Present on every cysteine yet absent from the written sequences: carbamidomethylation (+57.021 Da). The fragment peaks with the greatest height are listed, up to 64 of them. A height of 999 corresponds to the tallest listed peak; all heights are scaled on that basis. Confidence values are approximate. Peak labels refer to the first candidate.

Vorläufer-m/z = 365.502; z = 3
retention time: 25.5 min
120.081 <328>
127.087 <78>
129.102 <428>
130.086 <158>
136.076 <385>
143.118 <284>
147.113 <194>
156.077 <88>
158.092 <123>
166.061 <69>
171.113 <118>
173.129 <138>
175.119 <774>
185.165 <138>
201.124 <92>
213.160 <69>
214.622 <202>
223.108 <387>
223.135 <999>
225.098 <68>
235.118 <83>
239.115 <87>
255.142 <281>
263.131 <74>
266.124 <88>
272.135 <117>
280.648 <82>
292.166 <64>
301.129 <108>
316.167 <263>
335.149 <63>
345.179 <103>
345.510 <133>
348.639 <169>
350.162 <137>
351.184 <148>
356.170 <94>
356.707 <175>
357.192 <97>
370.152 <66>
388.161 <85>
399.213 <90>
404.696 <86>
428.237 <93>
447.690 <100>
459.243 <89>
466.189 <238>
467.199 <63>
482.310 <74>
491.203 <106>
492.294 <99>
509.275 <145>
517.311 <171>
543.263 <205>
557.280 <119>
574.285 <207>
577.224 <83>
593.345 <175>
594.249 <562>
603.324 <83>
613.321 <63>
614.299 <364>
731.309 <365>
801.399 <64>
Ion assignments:
175.119 y1
335.149 y2
466.189 y3
594.249 y4
731.309 y5
447.690 y6(2+)
491.203 y7(2+)
201.124 b2
158.092 y1-17
577.224 y4-17
173.129 a2
370.152 int. SYH-18
388.161 int. SYH
136.076 imm Y
Suggested sequence: LSYHQMCR - 0.50; ISYHQMCR - 0.50
I/L variants: identical fragment masses.
Observed mass: 1093.484 Da

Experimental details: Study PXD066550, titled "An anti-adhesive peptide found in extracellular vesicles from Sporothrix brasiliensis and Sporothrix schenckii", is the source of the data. Organism of origin: Sporothrix sp. Digestion enzyme: trypsin. Run on Orbitrap Exploris 480, fragmented with HCD.